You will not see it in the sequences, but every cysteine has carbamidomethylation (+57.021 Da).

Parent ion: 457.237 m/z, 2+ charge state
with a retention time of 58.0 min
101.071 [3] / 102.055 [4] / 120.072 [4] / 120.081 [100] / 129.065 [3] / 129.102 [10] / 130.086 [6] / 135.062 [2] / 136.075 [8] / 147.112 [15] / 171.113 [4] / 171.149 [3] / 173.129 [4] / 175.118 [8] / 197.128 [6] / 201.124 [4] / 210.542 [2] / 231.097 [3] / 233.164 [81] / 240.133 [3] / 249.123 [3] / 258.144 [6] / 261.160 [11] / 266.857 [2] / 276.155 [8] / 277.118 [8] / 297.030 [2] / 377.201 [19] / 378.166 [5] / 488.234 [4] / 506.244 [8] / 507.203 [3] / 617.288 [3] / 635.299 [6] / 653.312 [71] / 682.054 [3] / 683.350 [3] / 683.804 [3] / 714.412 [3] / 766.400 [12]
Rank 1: FIFETEK
How sure: 99%
Calculated mass: 912.4593 Da
Matched intensity: 84%
Bonds covered: 6 of 6
Neutral mass: 912.459 Da
Residues the ladder does not order: none
Peak assignments:
| m/z | ion |
|---|---|
| 102.055 | immonium E |
| 120.081 | immonium F |
| 129.102 | y1-H2O |
| 130.086 | y1-NH3 |
| 147.112 | y1 |
| 231.097 | int ET |
| 233.164 | a2 |
| 249.123 | int FE-CO |
| 258.144 | y2-H2O |
| 261.160 | b2 |
| 276.155 | y2 |
| 277.118 | int FE |
| 377.201 | y3 |
| 378.166 | int FET |
| 488.234 | y4-H2O |
| 506.244 | y4 |
| 635.299 | y5-H2O |
| 653.312 | y5 |
| 766.400 | y6 |

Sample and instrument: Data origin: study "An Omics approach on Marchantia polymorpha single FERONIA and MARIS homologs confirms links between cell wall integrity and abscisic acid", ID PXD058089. Taxon: Marchantia polymorpha. Sample conditions: run type: fraction series; material: thallus with rhizoids; pooled conditions: Tak-1, Tak-2, Mpfer-1, Mpmri-1; extract: strong cation exchange fractionation; fraction: SCX fraction 6. Protease for the digest: trypsin. Note that the data were acquired on Q Exactive Plus with HCD fragmentation.